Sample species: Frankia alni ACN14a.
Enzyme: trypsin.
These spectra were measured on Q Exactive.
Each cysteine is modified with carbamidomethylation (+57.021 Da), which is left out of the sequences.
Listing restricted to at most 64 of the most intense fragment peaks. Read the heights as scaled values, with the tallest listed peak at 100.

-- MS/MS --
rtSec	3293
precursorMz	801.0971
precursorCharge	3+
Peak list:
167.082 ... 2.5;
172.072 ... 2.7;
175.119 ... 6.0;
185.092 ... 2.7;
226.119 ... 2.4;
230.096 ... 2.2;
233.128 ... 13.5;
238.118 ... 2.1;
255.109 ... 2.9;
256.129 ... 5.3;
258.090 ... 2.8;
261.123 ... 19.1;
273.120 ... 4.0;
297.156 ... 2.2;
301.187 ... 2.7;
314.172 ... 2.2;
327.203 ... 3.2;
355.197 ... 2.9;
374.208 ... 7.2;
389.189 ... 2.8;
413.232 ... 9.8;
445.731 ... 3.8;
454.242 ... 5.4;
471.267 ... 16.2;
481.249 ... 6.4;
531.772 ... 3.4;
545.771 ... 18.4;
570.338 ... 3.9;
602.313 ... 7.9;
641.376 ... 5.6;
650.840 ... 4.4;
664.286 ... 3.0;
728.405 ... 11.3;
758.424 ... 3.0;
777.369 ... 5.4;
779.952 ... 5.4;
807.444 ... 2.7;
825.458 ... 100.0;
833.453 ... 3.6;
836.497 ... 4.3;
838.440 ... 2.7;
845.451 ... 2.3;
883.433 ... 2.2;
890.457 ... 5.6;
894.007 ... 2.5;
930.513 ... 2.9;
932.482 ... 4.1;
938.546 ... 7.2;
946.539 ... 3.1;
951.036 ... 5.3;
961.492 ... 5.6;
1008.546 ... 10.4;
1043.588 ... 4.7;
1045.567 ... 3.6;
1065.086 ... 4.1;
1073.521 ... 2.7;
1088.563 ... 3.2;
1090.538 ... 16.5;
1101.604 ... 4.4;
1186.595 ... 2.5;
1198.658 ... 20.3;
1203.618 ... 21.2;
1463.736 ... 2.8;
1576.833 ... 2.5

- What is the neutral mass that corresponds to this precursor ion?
  The neutral mass is 2400.269 Da, from (m/z − 1.00728) × 3.

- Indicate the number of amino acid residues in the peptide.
  Residue count: 22.

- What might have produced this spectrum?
  - CPPATHILAELPYLPSAVPQAR (99%)

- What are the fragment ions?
  825.458 -> y8+, 1203.618 -> b11+, 1198.658 -> y11+, 261.123 -> internal-PY, 545.771 -> b10++, 1090.538 -> b10+, 471.267 -> y4+, 233.128 -> internal-PY-CO, 728.405 -> y7+, 413.232 -> y8++, 602.313 -> b11++, 938.546 -> y9+, 374.208 -> internal-LPY, 481.249 -> b9++, 175.119 -> y1+, 641.376 -> y6+, 961.492 -> b9+, 890.457 -> b8+, 454.242 -> y4-NH3+, 777.369 -> b7+, 256.129 -> internal-PSA, 1101.604 -> y10+, 650.840 -> b12++, 570.338 -> y5+, 445.731 -> b8++, 664.286 -> b6+, 355.197 -> internal-PSAV, 389.189 -> b7++, 1463.736 -> b13+, 258.090 -> b2+, 185.092 -> internal-PS, 807.444 -> y8-H2O+, 167.082 -> internal-PS-H2O, 1576.833 -> b14+, 226.119 -> internal-PQ, 230.096 -> a2+, 297.156 -> internal-PQA, 314.172 -> internal-LAE, 238.118 -> internal-PSA-H2O

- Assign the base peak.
  The peak at m/z 825.458 comes from y8+, that is, the last 8 residues (PSAVPQAR), charge 1+.

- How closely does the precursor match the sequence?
  That is an error of +2.9 ppm, since the calculated m/z is 801.0947.

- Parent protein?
  Histidine kinase/HSP90-like ATPase domain-containing protein (FRAAL6416, Q0RBZ1), residues 18 to 39.

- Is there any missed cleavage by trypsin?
  Zero.